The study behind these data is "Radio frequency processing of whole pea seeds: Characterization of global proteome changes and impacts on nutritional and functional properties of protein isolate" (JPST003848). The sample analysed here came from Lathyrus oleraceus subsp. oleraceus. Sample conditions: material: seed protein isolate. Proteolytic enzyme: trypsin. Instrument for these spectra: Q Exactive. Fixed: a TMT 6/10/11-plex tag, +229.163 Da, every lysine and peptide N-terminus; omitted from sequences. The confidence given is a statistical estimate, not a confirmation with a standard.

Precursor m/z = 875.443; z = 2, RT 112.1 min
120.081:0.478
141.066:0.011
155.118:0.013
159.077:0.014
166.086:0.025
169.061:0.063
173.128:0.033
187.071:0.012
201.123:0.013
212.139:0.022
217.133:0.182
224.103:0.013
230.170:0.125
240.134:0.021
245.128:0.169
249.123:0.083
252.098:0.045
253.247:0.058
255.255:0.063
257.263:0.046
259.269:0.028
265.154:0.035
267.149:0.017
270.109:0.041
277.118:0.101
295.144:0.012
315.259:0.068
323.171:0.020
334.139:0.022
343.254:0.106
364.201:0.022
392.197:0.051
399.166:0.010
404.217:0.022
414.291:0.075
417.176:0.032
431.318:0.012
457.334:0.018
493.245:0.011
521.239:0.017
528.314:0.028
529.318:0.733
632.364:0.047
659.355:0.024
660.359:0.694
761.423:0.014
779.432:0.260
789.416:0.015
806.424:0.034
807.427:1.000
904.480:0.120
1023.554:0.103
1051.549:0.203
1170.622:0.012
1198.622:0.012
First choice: IADMFPFFEGTVF (99%)
Elemental formula: C83[13C]4H121N14[15N]O21S
Calculated monoisotopic mass: 1748.8687 Da
Cleavages seen: 10 of 12
Neutral mass: 1748.871 Da
Peptide ends: one end was not made by the enzyme
Ions assigned:
ion	m/z
b5	807.427
b3	529.318
b4	660.359
F immonium	120.081
a5	779.432
b7	1051.549
internal FP-CO	217.133
internal FP	245.128
whole tag	230.170
b6	904.480
b1	343.254
a7	1023.554
internal FE	277.118
internal FE-CO	249.123
b2	414.291
a1	315.259
internal FPF	392.197
a4	632.364
y2	265.154
internal TV-CO	173.128
y1	166.086
internal FEG	334.139
internal FF-CO	267.149
internal PFFE	521.239
b5-H2O	789.416
internal GT	159.077
internal TV	201.123
internal AD	187.071
a8	1170.622
b8	1198.622
internal FF	295.144
internal GT-H2O	141.066